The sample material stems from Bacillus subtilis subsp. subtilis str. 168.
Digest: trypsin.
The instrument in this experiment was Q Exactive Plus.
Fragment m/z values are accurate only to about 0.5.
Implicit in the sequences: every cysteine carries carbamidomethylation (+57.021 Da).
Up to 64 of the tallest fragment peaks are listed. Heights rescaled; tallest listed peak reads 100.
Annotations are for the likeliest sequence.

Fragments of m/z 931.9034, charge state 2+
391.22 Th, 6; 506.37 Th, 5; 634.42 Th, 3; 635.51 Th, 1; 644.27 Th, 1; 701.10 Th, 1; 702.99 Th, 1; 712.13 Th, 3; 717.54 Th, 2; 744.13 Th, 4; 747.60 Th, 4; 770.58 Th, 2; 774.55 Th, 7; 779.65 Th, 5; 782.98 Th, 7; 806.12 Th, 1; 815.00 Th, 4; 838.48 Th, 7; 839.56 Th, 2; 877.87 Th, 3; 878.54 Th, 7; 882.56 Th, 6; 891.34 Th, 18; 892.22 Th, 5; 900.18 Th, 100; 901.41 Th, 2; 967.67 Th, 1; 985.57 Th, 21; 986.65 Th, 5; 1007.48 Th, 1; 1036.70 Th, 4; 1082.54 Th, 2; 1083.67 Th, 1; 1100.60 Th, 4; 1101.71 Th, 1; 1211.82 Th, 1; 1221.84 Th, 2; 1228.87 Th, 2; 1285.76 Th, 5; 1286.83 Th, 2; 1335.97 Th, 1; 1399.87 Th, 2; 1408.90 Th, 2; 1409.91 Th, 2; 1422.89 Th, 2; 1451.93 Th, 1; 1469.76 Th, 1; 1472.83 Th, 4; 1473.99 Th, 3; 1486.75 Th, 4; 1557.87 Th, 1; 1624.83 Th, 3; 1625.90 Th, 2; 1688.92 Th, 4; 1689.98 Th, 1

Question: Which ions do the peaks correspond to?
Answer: y3 at 391.22 | y4 at 506.37 | y5 at 634.42 | y13(2+) at 744.13 | y14(2+) at 779.65 | y15(2+) at 815.00 | y7 at 838.48 | y7 M+1 at 839.56 | b9 at 878.54 | y8 at 985.57 | y8 M+1 at 986.65 | y9 at 1100.60 | y9 M+1 at 1101.71 | y11 at 1285.76 | y11 M+1 at 1286.83 | b14 at 1472.83 | b14 M+1 at 1473.99 | y13 at 1486.75 | b16 at 1688.92 | b16 M+1 at 1689.98

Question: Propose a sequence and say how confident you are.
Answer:
1. SFAASNGQDFGM[+15.9949]KDTDR: 99%

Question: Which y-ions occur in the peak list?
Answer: y3, y4, y5, y7, y8, y9, y11, y13, y14 and y15.

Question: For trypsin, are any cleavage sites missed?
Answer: The chain stayed uncut after K13, which makes 1.

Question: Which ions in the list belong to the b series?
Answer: b9, b14 and b16.